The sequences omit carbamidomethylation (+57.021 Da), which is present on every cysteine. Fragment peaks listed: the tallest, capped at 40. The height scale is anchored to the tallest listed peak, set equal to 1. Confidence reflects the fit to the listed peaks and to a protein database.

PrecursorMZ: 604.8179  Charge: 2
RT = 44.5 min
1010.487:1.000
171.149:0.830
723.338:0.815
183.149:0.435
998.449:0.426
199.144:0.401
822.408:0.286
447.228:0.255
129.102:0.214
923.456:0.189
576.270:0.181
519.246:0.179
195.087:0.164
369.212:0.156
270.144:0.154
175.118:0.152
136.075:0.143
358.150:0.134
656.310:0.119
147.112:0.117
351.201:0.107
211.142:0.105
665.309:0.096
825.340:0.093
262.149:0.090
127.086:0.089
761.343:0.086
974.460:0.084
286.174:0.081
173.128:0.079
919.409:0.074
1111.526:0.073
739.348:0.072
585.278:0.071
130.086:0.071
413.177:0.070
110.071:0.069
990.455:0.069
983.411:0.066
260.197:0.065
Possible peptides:
1) VVSTVFEGQSR | 0.99
Mods: none | Formula: C52H85N15O18 | Theoretical neutral mass: 1207.6197 Da | Error: +1.3 ppm | Backbone bonds with an ion: 8 of 10 | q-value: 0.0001 | Protein: Myb/SANT-like DNA-binding domain-containing protein (AXG93_2145s1310, A0A176W032) | Species: Marchantia polymorpha | Precursor neutral mass: 1207.621 Da | Residues whose order the peaks leave open: G8-Q9
Assignments:
m/z 171.15: a2
m/z 175.12: y1
m/z 199.14: b2
m/z 262.15: y2
m/z 286.17: b3
m/z 369.21: b4-H2O
m/z 447.23: y4
m/z 576.27: y5
m/z 723.34: y6
m/z 822.41: y7
m/z 923.46: y8
m/z 1010.49: y9
Likely also present: GHYLNATAGTCEEM[Oxidation]LK (3+, m/z 604.27): y1 147.11, b2 195.09, y2 260.20, b3 358.15, b5 585.28, b6 656.31, y6 825.34, y8 983.41

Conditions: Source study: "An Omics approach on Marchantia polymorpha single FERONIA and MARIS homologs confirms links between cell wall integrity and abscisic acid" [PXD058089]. Taxon: Marchantia polymorpha. Conditions of this sample: run type: fraction series; material: thallus with rhizoids; pooled conditions: Tak-1, Tak-2, Mpfer-1, Mpmri-1; extract: strong cation exchange fractionation; fraction: SCX fraction 7. Proteins were digested with trypsin. Instrument used: Q Exactive Plus. Fragmentation used: HCD.